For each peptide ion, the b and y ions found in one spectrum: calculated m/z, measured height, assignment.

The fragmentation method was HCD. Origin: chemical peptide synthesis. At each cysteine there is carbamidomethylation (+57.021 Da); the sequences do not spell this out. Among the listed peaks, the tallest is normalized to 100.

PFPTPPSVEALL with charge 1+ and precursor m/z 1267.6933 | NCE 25
245.128	2	b2
443.229	2	b4
540.282	3	b5
724.366	3	b7
728.419	1	y7
823.435	12	b8
825.472	100	y8
926.519	2	y9
952.477	11	b9
1023.572	50	y10
1136.599	27	b11
1170.641	7	y11

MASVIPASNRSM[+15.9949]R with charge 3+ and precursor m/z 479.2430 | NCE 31
175.119	8	y1
203.085	22	b2
290.117	7	b3
389.185	2	b4
419.203	1	y7(2+)
467.730	59	y8(2+)
524.272	30	y9(2+)
573.806	15	y10(2+)
617.322	100	y11(2+)
652.841	56	y12(2+)
934.452	5	y8

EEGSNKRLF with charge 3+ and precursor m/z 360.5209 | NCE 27
166.086	61	y1
279.170	5	y2
282.187	2	y4(2+)
339.208	15	y5(2+)
382.724	17	y6(2+)
411.235	100	y7(2+)
435.271	15	y3
457.738	6	b8(2+)
475.756	14	y8(2+)
563.366	13	y4
677.409	10	y5

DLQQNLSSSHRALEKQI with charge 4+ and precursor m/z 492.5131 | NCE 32
132.102	29	y1
229.118	46	b2
260.160	21	y2
357.177	14	b3
388.255	11	y3
390.219	4	y10(3+)
419.230	11	y11(3+)
456.925	4	y12(3+)
484.251	11	b13(3+)
485.235	7	b4
497.793	11	y8(2+)
517.298	7	y4
541.309	14	y9(2+)
569.964	4	b15(3+)
580.311	4	y15(3+)
584.825	50	y10(2+)
599.278	18	b5
628.341	100	y11(2+)
684.883	14	y12(2+)
741.905	18	y13(2+)

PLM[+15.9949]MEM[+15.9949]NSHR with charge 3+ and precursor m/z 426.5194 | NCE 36
156.593	11	y2(2+)
175.119	100	y1
200.109	11	y3(2+)
211.144	36	b2
312.178	45	y2
358.180	82	b3
399.210	72	y3
460.689	8	y7(2+)
489.220	22	b4
513.253	65	y4
618.263	12	b5
660.288	16	y5
789.331	15	y6
920.371	11	y7

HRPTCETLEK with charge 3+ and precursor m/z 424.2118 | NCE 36
147.113	73	y1
147.587	6	b2(2+)
246.638	14	b4(2+)
276.155	22	y2
294.167	58	b2
326.653	45	b5(2+)
389.239	5	y3
391.174	100	b6(2+)
441.698	98	b7(2+)
490.287	13	y4
492.268	6	b4
498.240	13	b8(2+)
567.285	5	y9(2+)
652.298	5	b5
781.341	62	b6
882.389	49	b7
995.473	8	b8

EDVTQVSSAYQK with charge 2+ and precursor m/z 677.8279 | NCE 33
147.113	10	y1
245.077	93	b2
275.171	23	y2
344.145	22	b3
438.235	32	y3
445.193	11	b4
509.272	19	y4
573.251	7	b5
596.304	26	y5
672.320	3	b6
683.336	100	y6
782.404	71	y7
910.463	25	y8
1011.511	41	y9
1110.579	5	y10

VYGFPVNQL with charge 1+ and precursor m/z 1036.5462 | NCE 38
132.102	1	y1
260.160	11	y2
263.139	71	b2
320.160	100	b3
374.203	31	y3
467.229	4	b4
473.272	3	y4
564.282	5	b5
570.325	28	y5
663.350	2	b6
717.393	1	y6